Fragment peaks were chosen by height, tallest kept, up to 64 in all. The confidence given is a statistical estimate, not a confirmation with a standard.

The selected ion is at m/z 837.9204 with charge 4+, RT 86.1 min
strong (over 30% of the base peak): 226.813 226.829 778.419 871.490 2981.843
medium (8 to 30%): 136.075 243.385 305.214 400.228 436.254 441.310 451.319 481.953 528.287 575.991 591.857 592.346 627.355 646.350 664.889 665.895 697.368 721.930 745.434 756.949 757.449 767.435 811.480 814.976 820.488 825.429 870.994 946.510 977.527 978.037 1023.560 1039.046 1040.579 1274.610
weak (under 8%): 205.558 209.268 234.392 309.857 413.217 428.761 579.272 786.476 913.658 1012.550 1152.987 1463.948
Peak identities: 400.228 y3 +QPR, 528.287 y4 +Q, 627.355 y5 +V, 811.480 y7 +AL, 1040.579 y9 +QT, 436.254 b1 +[TMTpro]-M, 697.368 b3 +FN, 825.429 b4 +Q, 1274.610 b8, 1023.560 y9-NH3, 136.075 Imm-Y, 305.214 tag ion
Best hit: [TMTpro]-MFNQANYTPVETSYMNLQTALVQQPR
Probability correct: 90%
Lower-ranked matches: none
Mods: a TMTpro tag on the N-terminus
Molecular formula: C141[13C]7H231N37[15N]2O45S2
Calculated monoisotopic mass: 3347.6603 Da
Intensity explained: 16%
Source protein: DUF1585 domain-containing protein (Bd2532, Q6MK78)
Location: 140-165
Precursor neutral mass: 3347.652 Da
Stretches of unproven order: F2-N3, A5-T8, P9-L17, Q18-T19, A20-L21, Q24-R26

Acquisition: Species: Bdellovibrio bacteriovorus HD100. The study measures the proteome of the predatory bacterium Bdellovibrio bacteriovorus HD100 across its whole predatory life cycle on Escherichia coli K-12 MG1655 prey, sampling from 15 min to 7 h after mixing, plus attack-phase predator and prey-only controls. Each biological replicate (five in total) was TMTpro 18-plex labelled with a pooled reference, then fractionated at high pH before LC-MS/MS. Digestion: trypsin. The instrument used was Orbitrap Fusion Lumos.